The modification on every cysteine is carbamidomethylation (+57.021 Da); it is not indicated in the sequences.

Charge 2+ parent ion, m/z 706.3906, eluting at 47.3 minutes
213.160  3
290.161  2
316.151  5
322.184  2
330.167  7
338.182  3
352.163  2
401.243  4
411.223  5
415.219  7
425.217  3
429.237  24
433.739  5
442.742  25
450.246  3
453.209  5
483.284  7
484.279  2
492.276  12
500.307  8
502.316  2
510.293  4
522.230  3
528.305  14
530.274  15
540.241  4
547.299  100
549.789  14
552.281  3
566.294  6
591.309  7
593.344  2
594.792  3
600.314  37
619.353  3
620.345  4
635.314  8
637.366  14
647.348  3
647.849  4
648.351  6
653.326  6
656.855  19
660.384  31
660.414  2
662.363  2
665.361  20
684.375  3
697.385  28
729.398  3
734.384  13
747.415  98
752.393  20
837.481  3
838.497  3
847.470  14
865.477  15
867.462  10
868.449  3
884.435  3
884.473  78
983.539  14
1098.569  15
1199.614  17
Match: VLTDVHSIPQFR - 99%
PTMs: none
Chemical formula: C64H102N18O18
Precursor error: +3.3 ppm
Intensity explained: 89%
Cleavages seen: 10 of 11
Identified fragments:
213.160  3 [b2]
290.161  2 [?]
316.151  5 [internal TDV]
322.184  2 [y2]
330.167  7 [internal LTD]
338.182  3 [internal HSI]
352.163  2 [internal DVH]
401.243  4 [a4]
411.223  5 [b4-H2O]
415.219  7 [?]
425.217  3 [?]
429.237  24 [b4]
433.739  5 [y7-H2O++]
442.742  25 [y7++]
450.246  3 [y3]
453.209  5 [internal TDVH]
483.284  7 [?]
484.279  2 [?]
492.276  12 [y8++]
500.307  8 [a5]
502.316  2 [?]
510.293  4 [b5-H2O]
522.230  3 [?]
528.305  14 [b5]
530.274  15 [y4-NH3]
540.241  4 [?]
547.299  100 [y4]
549.789  14 [y9++]
552.281  3 [?]
566.294  6 [?]
591.309  7 [y10-H2O++]
593.344  2 [?]
594.792  3 [?]
600.314  37 [y10++]
619.353  3 [?]
620.345  4 [?]
635.314  8 [?]
637.366  14 [a6]
647.348  3 [b6-H2O]
647.849  4 [y11-H2O++]
648.351  6 [y11-H2O++ iso1]
653.326  6 [?]
656.855  19 [y11++]
660.384  31 [y5]
660.414  2 [?]
662.363  2 [?]
665.361  20 [b6]
684.375  3 [?]
697.385  28 [precursor-H2O++]
729.398  3 [y6-H2O]
734.384  13 [b7-H2O]
747.415  98 [y6]
752.393  20 [b7]
837.481  3 [a8]
838.497  3 [?]
847.470  14 [b8-H2O]
865.477  15 [b8]
867.462  10 [?]
868.449  3 [?]
884.435  3 [?]
884.473  78 [y7]
983.539  14 [y8]
1098.569  15 [y9]
1199.614  17 [y10]

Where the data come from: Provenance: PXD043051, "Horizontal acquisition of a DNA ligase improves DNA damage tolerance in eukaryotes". Source species: Adineta vaga. Sample details: material: whole animal soluble protein extract. Digestion: trypsin. For these measurements the instrument was timsTOF Pro.